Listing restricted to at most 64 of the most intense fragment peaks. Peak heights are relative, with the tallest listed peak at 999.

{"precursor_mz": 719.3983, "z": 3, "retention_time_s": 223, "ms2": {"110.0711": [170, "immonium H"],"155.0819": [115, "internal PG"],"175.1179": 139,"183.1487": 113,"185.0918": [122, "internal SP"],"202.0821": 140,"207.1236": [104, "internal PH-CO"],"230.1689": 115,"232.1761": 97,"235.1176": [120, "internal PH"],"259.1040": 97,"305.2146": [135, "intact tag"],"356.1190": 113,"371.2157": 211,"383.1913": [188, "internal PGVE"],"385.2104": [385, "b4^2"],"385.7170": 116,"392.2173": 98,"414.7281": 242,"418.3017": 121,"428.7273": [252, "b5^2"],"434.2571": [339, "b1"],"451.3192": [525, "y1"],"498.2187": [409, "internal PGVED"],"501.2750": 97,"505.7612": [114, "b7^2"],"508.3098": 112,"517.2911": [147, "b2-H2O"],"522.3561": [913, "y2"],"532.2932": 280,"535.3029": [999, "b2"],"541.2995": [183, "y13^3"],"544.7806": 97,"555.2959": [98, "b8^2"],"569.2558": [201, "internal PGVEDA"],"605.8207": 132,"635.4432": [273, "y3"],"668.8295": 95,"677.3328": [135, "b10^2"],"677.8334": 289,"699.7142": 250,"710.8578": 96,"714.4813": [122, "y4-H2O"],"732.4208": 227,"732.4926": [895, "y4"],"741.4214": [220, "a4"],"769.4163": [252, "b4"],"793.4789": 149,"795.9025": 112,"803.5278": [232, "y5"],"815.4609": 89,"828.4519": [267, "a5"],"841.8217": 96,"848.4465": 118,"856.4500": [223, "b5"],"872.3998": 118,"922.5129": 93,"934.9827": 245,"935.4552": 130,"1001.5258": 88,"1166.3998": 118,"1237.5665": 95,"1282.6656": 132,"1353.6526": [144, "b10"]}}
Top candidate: (tmtpro)-ETPHSPGVEDAPIAK(tmtpro), 0.99
Backbone bonds with an ion: 11 of 14; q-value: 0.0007; Protein: LIM domain and actin-binding protein 1 (LIMA1, Q9UHB6); Species: Homo sapiens; Neutral mass: 2155.173 Da

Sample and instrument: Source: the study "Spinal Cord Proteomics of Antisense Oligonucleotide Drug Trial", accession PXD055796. Species sampled: Homo sapiens. Experimental condition: run type: fraction series; material: spinal cord tissue; extract: high-pH reversed-phase peptide fraction; fraction: 56. Protease: trypsin. These are HCD spectra acquired on Orbitrap Astral.